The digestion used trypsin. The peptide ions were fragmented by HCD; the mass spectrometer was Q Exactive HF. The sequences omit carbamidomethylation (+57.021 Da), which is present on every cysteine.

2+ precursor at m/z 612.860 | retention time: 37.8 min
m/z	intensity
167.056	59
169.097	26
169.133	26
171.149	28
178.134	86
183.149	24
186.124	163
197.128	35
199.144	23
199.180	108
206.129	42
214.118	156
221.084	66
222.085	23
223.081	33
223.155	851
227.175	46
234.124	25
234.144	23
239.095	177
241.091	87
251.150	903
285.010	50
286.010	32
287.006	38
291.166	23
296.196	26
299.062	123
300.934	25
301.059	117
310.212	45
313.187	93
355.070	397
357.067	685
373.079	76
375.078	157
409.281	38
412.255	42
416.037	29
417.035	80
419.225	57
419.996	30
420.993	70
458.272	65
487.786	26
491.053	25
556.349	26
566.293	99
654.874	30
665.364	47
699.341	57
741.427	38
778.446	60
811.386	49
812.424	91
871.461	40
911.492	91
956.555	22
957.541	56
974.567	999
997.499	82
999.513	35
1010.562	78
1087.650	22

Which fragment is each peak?
169.133 → int(PV-28)
197.128 → int(PV)
223.155 → a2
234.144 → y2
251.150 → b2
310.212 → int(LPV)
409.281 → int(PVLV)
419.225 → y4
487.786 → y9^2
556.349 → int(PVLVF)
566.293 → y5
665.364 → y6
778.446 → y7
956.555 → y9-18
957.541 → y9-17
974.567 → y9
1087.650 → y10

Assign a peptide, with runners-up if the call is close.
HLPVLVFNASK [0.99]

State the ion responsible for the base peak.
Peak at m/z 974.567, assigned y9: the last 9 residues (PVLVFNASK), charge 1+.

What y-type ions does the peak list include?
y2, y4, y5, y6, y7, y9 and y10.

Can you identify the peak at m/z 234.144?
That's y2 at m/z 234.144, in other words the last 2 residues (SK), charge 1+.

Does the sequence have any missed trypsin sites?
No, none.